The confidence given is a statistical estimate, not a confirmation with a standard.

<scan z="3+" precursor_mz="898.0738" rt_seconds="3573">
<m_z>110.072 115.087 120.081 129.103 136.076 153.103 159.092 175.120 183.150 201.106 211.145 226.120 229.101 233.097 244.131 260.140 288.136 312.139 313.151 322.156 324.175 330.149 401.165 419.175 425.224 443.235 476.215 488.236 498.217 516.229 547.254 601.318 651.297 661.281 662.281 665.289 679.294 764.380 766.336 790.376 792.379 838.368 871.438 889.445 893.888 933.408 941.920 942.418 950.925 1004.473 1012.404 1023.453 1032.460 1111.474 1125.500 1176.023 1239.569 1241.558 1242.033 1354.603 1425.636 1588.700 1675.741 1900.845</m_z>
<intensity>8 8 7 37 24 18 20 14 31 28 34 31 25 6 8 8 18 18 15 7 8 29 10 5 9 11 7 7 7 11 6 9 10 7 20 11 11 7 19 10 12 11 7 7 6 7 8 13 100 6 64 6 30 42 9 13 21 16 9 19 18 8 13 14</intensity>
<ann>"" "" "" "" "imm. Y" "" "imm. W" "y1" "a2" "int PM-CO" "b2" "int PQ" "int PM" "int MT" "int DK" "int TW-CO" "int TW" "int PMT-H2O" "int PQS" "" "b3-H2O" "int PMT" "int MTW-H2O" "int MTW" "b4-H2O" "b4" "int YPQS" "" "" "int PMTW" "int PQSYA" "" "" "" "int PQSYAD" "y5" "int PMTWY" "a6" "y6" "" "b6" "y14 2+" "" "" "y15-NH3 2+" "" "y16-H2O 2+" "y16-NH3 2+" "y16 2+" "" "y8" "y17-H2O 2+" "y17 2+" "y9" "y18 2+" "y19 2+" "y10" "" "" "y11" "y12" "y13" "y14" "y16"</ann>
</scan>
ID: LPMTWYPQSYADKVDMTNMNMR (99%)
PTMs: none
Formula: C117H178N30O35S4
Calculated monoisotopic mass: 2691.1954 Da
Bonds covered: 15 of 21
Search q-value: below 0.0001
Precursor neutral mass: 2691.200 Da
Residues whose order the peaks leave open: L1-P2, P7-Q8, D15-M16, N18-M21

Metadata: Protease for the digest: trypsin. Fragmentation technique: HCD.